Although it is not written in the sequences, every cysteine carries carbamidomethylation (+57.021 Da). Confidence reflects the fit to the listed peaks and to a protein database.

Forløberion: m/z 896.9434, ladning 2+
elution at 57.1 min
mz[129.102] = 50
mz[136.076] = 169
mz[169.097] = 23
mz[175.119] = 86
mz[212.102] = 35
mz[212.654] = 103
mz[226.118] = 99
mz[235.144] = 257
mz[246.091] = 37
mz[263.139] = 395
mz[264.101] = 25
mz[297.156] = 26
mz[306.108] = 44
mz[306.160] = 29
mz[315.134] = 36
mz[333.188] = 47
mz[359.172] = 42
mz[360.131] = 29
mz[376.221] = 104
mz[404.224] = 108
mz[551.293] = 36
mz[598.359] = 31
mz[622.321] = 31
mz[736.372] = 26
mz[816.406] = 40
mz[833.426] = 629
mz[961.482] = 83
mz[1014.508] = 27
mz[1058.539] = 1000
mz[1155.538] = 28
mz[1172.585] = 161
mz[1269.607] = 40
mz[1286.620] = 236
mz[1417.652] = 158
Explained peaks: 1058.539 (y10), 833.426 (y8), 263.139 (b2), 235.144 (a2), 1286.620 (y12), 136.076 (Imm-Y), 1172.585 (y11), 1417.652 (y13), 404.224 (y4), 376.221 (b3), 226.118 (internal PQ), 175.119 (y1), 961.482 (y9), 333.188 (y3), 359.172 (internal IMN), 816.406 (y8-17), 1269.607 (y12-17), 246.091 (internal MN), 551.293 (y5), 212.102 (internal NP), 360.131 (internal MNN), 1155.538 (y11-17), 736.372 (y7)
Match: VYIMNNPQPNAFATGR (high)
Chemical formula: C79H121N23O23S; Precursor error: -0.2 ppm; Bond coverage: 12 of 15; Precursor neutral mass: 1791.872 Da; Stretches of unproven order: V1-Y2, N10-A11, T14-G15

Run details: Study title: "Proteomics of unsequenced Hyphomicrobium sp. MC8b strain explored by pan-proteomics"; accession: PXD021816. Organism(s): Hyphomicrobium sp. MC8b. Differential label-free shotgun proteomics of the unsequenced dichloromethane-degrading bacterium Hyphomicrobium sp. MC8b grown with dichloromethane or methanol as sole carbon source (five biological replicates each in the study), searched against a pan-proteome database of 13 Hyphomicrobium genomes. The aim was to identify proteins needed for dichloromethane degradation, notably the DcmA dehalogenase. Sample details: strain: MC8b; material: cells; medium: mineral minimal medium; time: exponential phase; genome: PRJEB40967. The protein sample was treated with trypsin for digestion. The instrument was Q Exactive HF.